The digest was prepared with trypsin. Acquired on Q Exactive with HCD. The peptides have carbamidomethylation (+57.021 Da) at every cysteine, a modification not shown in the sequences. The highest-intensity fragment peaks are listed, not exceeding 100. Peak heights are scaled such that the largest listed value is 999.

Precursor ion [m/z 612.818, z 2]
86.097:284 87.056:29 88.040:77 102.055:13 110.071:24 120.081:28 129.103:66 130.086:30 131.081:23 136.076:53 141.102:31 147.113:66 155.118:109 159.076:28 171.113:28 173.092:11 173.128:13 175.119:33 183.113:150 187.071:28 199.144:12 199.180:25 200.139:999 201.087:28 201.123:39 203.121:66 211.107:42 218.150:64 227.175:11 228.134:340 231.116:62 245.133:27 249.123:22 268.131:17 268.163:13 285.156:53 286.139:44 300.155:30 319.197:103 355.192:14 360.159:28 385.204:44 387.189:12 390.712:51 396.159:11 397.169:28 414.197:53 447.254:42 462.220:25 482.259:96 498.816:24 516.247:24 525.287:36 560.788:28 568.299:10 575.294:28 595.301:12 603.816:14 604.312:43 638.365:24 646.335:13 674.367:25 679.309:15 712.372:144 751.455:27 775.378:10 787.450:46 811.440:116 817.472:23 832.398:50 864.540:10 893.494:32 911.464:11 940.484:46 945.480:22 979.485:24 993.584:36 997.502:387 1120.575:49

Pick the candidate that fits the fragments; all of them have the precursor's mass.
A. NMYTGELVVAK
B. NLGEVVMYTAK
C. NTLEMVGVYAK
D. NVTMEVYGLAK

It's B: NLGEVVMYTAK.

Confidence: 99%
Fragment annotation:
* 86.097 = Imm-L/I
* 87.056 = a1+
* 102.055 = Imm-E
* 129.103 = y1-H2O+
* 130.086 = y1-NH3+
* 136.076 = Imm-Y
* 147.113 = y1+
* 159.076 = internal GE-CO
* 171.113 = internal LG
* 173.092 = internal TA
* 187.071 = internal GE
* 199.144 = internal VV
* 200.139 = a2+
* 201.123 = y2-NH3+
* 203.121 = internal VM-CO
* 211.107 = b2-NH3+
* 218.150 = y2+
* 228.134 = b2+
* 231.116 = internal VM
* 268.131 = b3-NH3+
* 285.156 = b3+
* 286.139 = internal GEV
* 300.155 = internal LGE
* 319.197 = y3+
* 396.159 = internal MYT
* 397.169 = b4-NH3+
* 414.197 = b4+
* 482.259 = y4+
* 603.816 = precursor-H2O++
* 604.312 = precursor-NH3++
* 712.372 = y6+
* 811.440 = y7+
* 940.484 = y8+
* 979.485 = y9-H2O+
* 997.502 = y9+